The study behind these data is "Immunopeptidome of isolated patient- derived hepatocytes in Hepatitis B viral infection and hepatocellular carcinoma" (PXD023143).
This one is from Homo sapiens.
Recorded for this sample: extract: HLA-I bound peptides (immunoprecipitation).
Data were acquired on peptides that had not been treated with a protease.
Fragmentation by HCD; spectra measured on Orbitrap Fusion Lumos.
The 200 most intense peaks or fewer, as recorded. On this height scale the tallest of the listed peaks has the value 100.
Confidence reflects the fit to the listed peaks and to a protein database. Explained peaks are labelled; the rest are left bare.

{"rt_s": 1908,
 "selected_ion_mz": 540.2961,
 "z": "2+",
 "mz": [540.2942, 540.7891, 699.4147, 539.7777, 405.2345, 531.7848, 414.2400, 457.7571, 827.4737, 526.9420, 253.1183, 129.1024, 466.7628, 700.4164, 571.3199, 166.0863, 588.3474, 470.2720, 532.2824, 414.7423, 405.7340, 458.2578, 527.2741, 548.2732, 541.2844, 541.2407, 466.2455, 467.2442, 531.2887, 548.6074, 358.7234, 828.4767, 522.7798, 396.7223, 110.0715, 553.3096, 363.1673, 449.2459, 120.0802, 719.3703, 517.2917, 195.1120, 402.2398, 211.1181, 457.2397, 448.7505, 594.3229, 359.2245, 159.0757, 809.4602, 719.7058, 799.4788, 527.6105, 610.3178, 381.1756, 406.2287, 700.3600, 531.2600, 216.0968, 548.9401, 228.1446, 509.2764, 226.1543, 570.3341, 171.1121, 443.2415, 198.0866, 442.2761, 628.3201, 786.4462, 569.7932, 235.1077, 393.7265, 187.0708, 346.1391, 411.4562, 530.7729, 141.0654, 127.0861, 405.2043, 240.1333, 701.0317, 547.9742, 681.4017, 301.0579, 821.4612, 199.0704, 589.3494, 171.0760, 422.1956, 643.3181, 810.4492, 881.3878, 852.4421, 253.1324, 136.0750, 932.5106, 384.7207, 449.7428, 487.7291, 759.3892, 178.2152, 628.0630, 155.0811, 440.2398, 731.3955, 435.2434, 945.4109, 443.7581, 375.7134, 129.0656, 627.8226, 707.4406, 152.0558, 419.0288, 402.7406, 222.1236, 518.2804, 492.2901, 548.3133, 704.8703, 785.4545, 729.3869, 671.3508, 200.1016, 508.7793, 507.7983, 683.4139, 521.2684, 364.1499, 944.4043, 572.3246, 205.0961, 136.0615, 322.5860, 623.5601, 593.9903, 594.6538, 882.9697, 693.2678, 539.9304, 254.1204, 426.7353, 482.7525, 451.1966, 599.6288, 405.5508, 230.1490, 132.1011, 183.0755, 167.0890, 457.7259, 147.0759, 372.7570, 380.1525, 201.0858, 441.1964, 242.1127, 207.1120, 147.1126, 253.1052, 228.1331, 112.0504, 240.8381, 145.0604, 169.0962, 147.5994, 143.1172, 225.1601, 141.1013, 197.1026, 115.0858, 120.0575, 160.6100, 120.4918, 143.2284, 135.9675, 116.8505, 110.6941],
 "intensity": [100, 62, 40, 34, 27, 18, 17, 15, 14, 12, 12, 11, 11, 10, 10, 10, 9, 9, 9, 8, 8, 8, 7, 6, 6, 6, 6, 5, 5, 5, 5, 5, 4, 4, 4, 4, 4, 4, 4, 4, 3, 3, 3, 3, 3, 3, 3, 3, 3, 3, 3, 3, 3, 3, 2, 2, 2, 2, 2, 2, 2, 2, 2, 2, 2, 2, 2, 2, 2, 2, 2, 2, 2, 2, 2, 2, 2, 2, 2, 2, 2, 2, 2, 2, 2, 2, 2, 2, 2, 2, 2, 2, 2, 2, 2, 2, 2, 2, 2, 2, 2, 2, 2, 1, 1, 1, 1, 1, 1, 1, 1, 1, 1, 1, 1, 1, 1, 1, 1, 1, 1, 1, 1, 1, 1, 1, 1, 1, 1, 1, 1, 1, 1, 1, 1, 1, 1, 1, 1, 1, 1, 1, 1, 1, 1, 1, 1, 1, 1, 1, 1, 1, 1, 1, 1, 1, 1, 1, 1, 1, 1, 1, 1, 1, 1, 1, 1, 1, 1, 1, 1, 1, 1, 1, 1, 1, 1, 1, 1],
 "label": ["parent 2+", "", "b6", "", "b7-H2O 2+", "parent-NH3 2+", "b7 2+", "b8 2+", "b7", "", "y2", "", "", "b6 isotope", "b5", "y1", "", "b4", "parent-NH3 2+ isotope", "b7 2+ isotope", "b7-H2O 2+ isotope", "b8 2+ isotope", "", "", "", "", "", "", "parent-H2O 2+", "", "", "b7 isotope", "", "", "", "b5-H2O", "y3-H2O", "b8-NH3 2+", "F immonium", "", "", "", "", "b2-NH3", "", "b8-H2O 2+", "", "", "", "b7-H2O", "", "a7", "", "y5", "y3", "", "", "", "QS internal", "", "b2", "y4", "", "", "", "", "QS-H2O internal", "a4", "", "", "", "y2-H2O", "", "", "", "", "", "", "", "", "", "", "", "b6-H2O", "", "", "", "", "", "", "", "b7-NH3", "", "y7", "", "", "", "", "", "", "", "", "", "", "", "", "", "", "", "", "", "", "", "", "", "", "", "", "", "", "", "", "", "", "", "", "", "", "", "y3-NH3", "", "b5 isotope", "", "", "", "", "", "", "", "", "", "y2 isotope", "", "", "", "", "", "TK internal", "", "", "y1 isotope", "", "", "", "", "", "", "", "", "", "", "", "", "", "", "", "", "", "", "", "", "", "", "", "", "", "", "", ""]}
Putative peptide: ARLETKQSF - 0.99
PTMs: none | Elemental formula: C47H78N14O15 | Calculated monoisotopic mass: 1078.5771 Da | Precursor error: +0.5 ppm | Cleavages seen: 6 of 8 | Protein: 7-alpha-hydroxycholest-4-en-3-one 12-alpha-hydroxylase (CYP8B1, Q9UNU6) | Position in protein: 319-327